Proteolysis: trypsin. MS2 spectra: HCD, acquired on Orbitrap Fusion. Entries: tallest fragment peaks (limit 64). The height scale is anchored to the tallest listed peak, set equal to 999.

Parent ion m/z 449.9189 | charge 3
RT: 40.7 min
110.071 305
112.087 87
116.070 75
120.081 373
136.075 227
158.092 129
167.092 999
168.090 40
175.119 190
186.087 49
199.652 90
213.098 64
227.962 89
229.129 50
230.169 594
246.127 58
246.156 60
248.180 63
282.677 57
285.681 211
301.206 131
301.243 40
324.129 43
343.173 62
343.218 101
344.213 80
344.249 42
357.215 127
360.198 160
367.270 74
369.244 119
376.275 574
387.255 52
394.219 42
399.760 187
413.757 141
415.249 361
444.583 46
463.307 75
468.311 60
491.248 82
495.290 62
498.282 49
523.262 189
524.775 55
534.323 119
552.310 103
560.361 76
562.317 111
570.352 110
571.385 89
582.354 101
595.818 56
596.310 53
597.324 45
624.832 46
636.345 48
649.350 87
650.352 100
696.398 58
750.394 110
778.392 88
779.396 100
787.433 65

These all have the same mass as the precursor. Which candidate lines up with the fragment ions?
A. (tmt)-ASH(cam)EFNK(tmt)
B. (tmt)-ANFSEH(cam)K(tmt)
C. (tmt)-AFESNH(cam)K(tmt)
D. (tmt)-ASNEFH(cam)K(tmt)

Choice B ((tmt)-ANFSEH(cam)K(tmt)). Matched b and y fragment ions: 2 for A, 8 for B, 5 for C and 5 for D.

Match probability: 90%
Ion assignments:
m/z 110.071: Imm-H
m/z 120.081: Imm-F
m/z 230.169: whole tag
m/z 285.681: y2++
m/z 301.206: b1
m/z 376.275: y1
m/z 387.255: a2
m/z 415.249: b2
m/z 534.323: a3
m/z 562.317: b3
m/z 570.352: y2
m/z 649.350: b4
m/z 750.394: a5
m/z 778.392: b5